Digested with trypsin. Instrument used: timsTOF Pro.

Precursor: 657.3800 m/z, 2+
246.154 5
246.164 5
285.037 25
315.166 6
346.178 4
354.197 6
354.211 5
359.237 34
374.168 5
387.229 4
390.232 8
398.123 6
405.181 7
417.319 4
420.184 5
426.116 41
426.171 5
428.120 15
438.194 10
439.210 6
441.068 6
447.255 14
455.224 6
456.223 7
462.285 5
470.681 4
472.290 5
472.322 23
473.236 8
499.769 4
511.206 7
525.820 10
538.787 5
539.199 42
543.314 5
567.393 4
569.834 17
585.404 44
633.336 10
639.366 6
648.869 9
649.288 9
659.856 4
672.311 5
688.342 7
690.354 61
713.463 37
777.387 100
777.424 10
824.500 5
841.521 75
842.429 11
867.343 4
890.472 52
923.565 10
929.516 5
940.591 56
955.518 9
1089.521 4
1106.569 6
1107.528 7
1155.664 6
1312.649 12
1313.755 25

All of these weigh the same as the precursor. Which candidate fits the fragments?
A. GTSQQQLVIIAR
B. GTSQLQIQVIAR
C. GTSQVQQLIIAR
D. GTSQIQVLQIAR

Option C, GTSQVQQLIIAR.

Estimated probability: 0.99
Fragment annotation:
246.15	y_2
359.24	y_3
472.32	y_4
585.40	y_5
713.46	y_6
841.52	y_7
940.59	y_8
1155.66	y_10
374.17	b_4
473.24	b_5
842.43	b_8
955.52	b_9
824.50	y_7-NH3
923.57	y_8-NH3
462.29	y_8-NH3^2+
569.83	y_10-NH3^2+
455.22	b_5-H2O
648.87	precursor-NH3^2+
1313.76	precursor
315.17	int SQV